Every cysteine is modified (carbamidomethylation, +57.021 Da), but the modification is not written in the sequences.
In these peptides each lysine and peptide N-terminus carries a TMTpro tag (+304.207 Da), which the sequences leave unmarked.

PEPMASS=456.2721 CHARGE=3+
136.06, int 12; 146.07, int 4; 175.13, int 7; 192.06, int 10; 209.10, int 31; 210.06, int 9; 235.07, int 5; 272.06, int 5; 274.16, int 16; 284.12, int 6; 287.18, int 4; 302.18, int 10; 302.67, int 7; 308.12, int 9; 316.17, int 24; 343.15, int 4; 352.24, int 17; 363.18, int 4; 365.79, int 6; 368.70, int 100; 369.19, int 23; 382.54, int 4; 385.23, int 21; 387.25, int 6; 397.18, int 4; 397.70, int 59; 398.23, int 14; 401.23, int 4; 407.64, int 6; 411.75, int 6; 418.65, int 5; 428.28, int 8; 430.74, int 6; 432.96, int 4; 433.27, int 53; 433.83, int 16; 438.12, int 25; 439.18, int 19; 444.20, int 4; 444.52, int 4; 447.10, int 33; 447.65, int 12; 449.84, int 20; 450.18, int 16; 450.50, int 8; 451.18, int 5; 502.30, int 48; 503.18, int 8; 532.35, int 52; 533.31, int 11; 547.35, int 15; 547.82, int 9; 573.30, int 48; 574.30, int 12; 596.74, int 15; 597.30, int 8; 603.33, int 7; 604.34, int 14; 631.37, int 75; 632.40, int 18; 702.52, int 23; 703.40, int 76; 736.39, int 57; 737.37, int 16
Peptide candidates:
#1 VAGVYADLVR | 0.99
Mods: only the fixed ones; Monoisotopic mass: 1365.7941 Da; Precursor error: +0.3 ppm; Share of listed intensity explained: 57%; Source protein: DUF4439 domain-containing protein (KY5_5846c, A0A291QHA0); Residues: 96-105; Protein's organism: Streptomyces formicae; Measured neutral mass: 1365.794 Da; Order not shown by the fragments: V1-A2
Annotated peaks:
136.06, int 12 "immonium Y"; 146.07, int 4 "?"; 175.13, int 7 "y(1)"; 192.06, int 10 "?"; 209.10, int 31 "?"; 210.06, int 9 "?"; 235.07, int 5 "?"; 272.06, int 5 "?"; 274.16, int 16 "y(2)"; 284.12, int 6 "?"; 287.18, int 4 "y(5)^2"; 302.18, int 10 "?"; 302.67, int 7 "?"; 308.12, int 9 "?"; 316.17, int 24 "?"; 343.15, int 4 "?"; 352.24, int 17 "?"; 363.18, int 4 "?"; 365.79, int 6 "?"; 368.70, int 100 "y(6)^2"; 369.19, int 23 "?"; 382.54, int 4 "?"; 385.23, int 21 "?"; 387.25, int 6 "y(3)"; 397.18, int 4 "?"; 397.70, int 59 "b(5)^2"; 398.23, int 14 "?"; 401.23, int 4 "?"; 407.64, int 6 "?"; 411.75, int 6 "?"; 418.65, int 5 "?"; 428.28, int 8 "?"; 430.74, int 6 "?"; 432.96, int 4 "?"; 433.27, int 53 "b(6)^2"; 433.83, int 16 "?"; 438.12, int 25 "?"; 439.18, int 19 "?"; 444.20, int 4 "?"; 444.52, int 4 "?"; 447.10, int 33 "y(8)^2"; 447.65, int 12 "?"; 449.84, int 20 "?"; 450.18, int 16 "?"; 450.50, int 8 "p-H2O^3"; 451.18, int 5 "?"; 502.30, int 48 "y(4)"; 503.18, int 8 "y(4) M+1"; 532.35, int 52 "b(3)"; 533.31, int 11 "b(3) M+1"; 547.35, int 15 "b(8)^2"; 547.82, int 9 "?"; 573.30, int 48 "y(5)"; 574.30, int 12 "y(5) M+1"; 596.74, int 15 "b(9)^2"; 597.30, int 8 "?"; 603.33, int 7 "?"; 604.34, int 14 "?"; 631.37, int 75 "b(4)"; 632.40, int 18 "b(4) M+1"; 702.52, int 23 "?"; 703.40, int 76 "?"; 736.39, int 57 "y(6)"; 737.37, int 16 "y(6) M+1"

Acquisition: The biological material was derived from Streptomyces formicae. Enzyme used for proteolysis: trypsin. Instrument: Orbitrap Eclipse (fragmentation by CID). Fragment m/z values are accurate only to about 0.5.